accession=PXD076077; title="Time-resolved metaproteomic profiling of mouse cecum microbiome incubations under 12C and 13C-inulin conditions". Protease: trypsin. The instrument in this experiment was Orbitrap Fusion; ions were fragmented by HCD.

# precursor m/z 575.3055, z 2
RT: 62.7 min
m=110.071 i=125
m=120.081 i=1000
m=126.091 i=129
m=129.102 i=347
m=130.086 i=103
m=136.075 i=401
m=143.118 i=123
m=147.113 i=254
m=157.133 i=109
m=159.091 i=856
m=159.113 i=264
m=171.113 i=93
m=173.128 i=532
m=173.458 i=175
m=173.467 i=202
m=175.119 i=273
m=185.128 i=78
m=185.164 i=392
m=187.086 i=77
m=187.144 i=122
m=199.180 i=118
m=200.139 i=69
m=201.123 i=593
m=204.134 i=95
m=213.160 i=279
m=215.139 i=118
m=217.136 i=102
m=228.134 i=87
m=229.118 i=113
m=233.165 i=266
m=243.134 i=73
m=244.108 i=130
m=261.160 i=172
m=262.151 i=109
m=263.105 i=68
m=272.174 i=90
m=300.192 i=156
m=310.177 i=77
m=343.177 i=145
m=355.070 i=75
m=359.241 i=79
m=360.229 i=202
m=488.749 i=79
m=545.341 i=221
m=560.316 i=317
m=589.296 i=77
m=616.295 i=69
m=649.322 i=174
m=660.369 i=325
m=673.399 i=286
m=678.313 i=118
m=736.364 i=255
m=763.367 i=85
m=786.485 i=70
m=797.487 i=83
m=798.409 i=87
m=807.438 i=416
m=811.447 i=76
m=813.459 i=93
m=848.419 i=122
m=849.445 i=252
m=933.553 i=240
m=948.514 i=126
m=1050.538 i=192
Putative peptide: VGWFDSVALR
Match confidence: 99%
Molecular formula: C54H80N14O14
Monoisotopic mass: 1148.5978 Da
Error: -1.2 ppm
Share of listed intensity explained: 31%
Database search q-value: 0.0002
Assigned peaks:
120.081	immonium F
159.091	immonium W
807.438	y7
129.102	a2
660.369	y6
175.119	y1
545.341	y5
1050.538	y9
343.177	b3
488.749	y8-17^2
359.241	y3